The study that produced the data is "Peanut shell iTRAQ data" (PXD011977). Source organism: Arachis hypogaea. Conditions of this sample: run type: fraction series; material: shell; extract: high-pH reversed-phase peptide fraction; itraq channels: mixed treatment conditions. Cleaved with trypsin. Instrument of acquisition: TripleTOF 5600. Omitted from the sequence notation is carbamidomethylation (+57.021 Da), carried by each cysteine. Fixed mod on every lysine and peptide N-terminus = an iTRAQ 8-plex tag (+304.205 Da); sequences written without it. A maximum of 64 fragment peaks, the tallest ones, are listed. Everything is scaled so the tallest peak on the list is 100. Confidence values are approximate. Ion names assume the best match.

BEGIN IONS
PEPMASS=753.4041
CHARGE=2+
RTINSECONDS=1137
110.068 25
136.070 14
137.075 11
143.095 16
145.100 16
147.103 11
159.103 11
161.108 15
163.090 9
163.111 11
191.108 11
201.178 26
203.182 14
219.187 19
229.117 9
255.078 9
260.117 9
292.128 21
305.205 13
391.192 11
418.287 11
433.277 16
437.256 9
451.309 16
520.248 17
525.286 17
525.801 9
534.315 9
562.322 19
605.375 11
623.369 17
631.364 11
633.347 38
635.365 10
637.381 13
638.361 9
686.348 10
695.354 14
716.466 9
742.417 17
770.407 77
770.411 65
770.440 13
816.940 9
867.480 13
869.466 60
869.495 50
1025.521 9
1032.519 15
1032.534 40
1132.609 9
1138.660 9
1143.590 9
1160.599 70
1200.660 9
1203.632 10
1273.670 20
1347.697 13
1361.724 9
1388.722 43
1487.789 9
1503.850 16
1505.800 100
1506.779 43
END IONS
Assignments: 433.277 -> b1; 562.322 -> b2; 633.347 -> b3; 770.411 -> b4; 869.466 -> b5; 1032.534 -> b6; 1160.599 -> b7; 1273.670 -> b8; 1388.722 -> b9; 1143.590 -> b7-NH3; 686.348 -> b9-NH3 2+; 534.315 -> a2; 742.417 -> a4; 1132.609 -> a7
Leading candidate: QEAHVYQLDV [99%]
Elemental formula: C60[13C]7H104N17[15N]O21
Monoisotopic mass: 1504.7829 Da
Precursor error: +7.2 ppm
Explained intensity: 33%
Bonds covered: 9 of 9
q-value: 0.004
Species: Arachis hypogaea
Neutral mass: 1504.794 Da
Order not shown by the fragments: none